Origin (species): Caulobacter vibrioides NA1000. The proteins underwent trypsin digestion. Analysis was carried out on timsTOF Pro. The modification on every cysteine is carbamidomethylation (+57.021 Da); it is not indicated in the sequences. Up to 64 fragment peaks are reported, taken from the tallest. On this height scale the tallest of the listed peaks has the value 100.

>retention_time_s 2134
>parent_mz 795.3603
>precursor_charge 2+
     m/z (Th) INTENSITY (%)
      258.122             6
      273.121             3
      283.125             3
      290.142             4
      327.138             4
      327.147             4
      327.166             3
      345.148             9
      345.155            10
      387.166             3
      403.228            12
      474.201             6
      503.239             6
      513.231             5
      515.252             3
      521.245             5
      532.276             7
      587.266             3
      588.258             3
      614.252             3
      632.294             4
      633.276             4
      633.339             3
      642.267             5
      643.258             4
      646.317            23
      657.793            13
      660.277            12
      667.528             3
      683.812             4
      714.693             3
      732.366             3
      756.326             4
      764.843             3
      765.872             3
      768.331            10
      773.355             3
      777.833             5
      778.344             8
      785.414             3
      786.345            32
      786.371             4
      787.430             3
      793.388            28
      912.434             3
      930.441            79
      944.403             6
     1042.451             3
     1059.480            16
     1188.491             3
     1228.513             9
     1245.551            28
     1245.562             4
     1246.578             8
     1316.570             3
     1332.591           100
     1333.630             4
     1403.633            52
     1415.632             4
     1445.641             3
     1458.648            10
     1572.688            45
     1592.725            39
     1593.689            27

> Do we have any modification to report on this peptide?
No.

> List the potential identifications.
WASWEHFNELDR, probability 99%

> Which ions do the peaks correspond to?
258.122 = b2+ | 273.121 = y2-NH3+ | 290.142 = y2+ | 327.147 = b3-H2O+ | 345.155 = b3+ | 403.228 = y3+ | 474.201 = int. ASWE | 513.231 = b4-H2O+ | 515.252 = y4-NH3+ | 521.245 = y8-H2O++ | 532.276 = y4+ | 642.267 = b5-H2O+ | 646.317 = y5+ | 657.793 = y10-H2O++ | 660.277 = b5+ | 786.345 = precursor-H2O++ | 793.388 = y6+ | 912.434 = y7-H2O+ | 930.441 = y7+ | 944.403 = b7+ | 1042.451 = y8-NH3+ | 1059.480 = y8+ | 1245.562 = y9+ | 1332.591 = y10+ | 1403.633 = y11+

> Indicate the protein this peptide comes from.
Urocanate hydratase (hutU, B8H2R9), residues 110 to 121.

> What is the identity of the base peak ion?
m/z 1332.591 is due to y10+, that is, the last 10 residues (SWEHFNELDR), charge 1+.

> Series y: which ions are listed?
y2, y3, y4, y5, y6, y7, y8, y9, y10 and y11.

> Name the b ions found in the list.
b2, b3, b5 and b7.